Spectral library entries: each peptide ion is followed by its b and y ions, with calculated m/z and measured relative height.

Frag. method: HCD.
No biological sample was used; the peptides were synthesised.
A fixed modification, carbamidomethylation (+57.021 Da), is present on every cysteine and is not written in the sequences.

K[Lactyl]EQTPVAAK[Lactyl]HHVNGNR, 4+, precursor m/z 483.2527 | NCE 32
175.119 [17.8] <y(1)>
230.617 [0.7] <y(4)²⁺>
278.476 [0.8] <y(7)³⁺>
280.140 [4.0] <b(4)²⁺>
289.162 [0.4] <y(2)>
328.666 [3.4] <b(5)²⁺>
330.166 [6.8] <b(2)>
345.181 [0.6] <y(8)³⁺>
346.183 [2.7] <y(3)>
348.680 [7.8] <y(6)²⁺>
368.860 [0.8] <y(9)³⁺>
392.539 [9.7] <y(10)³⁺>
417.210 [22.2] <y(7)²⁺>
457.905 [8.9] <b(11)³⁺>
457.913 [8.9] <y(12)³⁺>
458.225 [14.1] <b(3)>
460.226 [9.9] <y(4)>
517.268 [15.2] <y(8)²⁺>
528.943 [3.8] <b(13)³⁺>
552.786 [20.5] <y(9)²⁺>
559.272 [58.4] <b(4)>
588.305 [100.0] <y(10)²⁺>
637.839 [13.6] <y(11)²⁺>
656.325 [4.5] <b(5)>
686.354 [10.5] <b(11)²⁺>
686.366 [10.5] <y(12)²⁺>
696.354 [33.9] <y(6)>
736.889 [4.2] <y(13)²⁺>
755.393 [2.3] <b(6)>
800.919 [0.5] <y(14)²⁺>
826.430 [1.4] <b(7)>
833.413 [8.4] <y(7)>
1033.529 [1.6] <y(8)>
1104.566 [0.3] <y(9)>
1274.671 [0.3] <y(11)>

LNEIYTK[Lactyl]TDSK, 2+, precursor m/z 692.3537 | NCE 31
147.113 [14.6] <y(1)>
228.134 [71.4] <b(2)>
234.145 [14.1] <y(2)>
349.172 [11.1] <y(3)>
357.177 [89.1] <b(3)>
376.195 [4.1] <y(6)²⁺>
450.219 [21.6] <y(4)>
457.727 [3.2] <y(7)²⁺>
470.261 [5.5] <b(4)>
633.324 [1.1] <b(5)>
650.336 [21.9] <y(5)>
734.372 [0.9] <b(6)>
751.383 [37.2] <y(6)>
914.447 [100.0] <y(7)>
1027.531 [40.0] <y(8)>
1156.573 [23.0] <y(9)>
1270.616 [6.0] <y(10)>

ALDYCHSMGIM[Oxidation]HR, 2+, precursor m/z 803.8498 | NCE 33
175.119 [74.0] <y(1)>
185.128 [27.5] <b(2)>
300.155 [100.0] <b(3)>
312.178 [32.5] <y(2)>
459.213 [22.9] <y(3)>
463.219 [12.7] <b(4)>
492.729 [31.9] <y(8)²⁺>
629.319 [27.8] <y(5)>
760.359 [32.8] <y(6)>
847.391 [80.9] <y(7)>
984.450 [58.7] <y(8)>